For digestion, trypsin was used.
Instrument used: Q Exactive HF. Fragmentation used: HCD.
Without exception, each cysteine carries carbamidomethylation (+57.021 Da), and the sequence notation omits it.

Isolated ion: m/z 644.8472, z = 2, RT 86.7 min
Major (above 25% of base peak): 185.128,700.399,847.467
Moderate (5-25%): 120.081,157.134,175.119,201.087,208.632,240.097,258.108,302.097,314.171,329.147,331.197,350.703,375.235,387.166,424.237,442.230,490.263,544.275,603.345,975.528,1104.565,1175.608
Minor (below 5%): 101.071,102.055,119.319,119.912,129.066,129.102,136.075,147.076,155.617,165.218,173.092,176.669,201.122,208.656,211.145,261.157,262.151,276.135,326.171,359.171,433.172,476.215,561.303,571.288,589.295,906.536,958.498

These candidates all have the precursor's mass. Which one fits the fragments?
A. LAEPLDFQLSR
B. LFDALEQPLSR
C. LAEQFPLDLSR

C, which is LAEQFPLDLSR.

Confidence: 99%
Peaks accounted for: 175.119 = y1, 262.151 = y2, 375.235 = y3, 490.263 = y4, 603.345 = y5, 700.399 = y6, 350.703 = y6++, 847.467 = y7, 424.237 = y7++, 975.528 = y8, 1104.565 = y9, 1175.608 = y10, 185.128 = b2, 314.171 = b3, 442.230 = b4, 589.295 = b5, 958.498 = y8-NH3, 544.275 = y9-NH3++, 571.288 = b5-H2O, 157.134 = a2, 561.303 = a5, 173.092 = internal-AE-CO, 201.087 = internal-AE, 201.122 = internal-LS, 211.145 = internal-PL, 240.097 = internal-EQ-H2O, 258.108 = internal-EQ, 276.135 = internal-QF, 326.171 = internal-PLD, 329.147 = internal-AEQ, 476.215 = internal-AEQF, 101.071 = imm. Q, 102.055 = imm. E, 120.081 = imm. F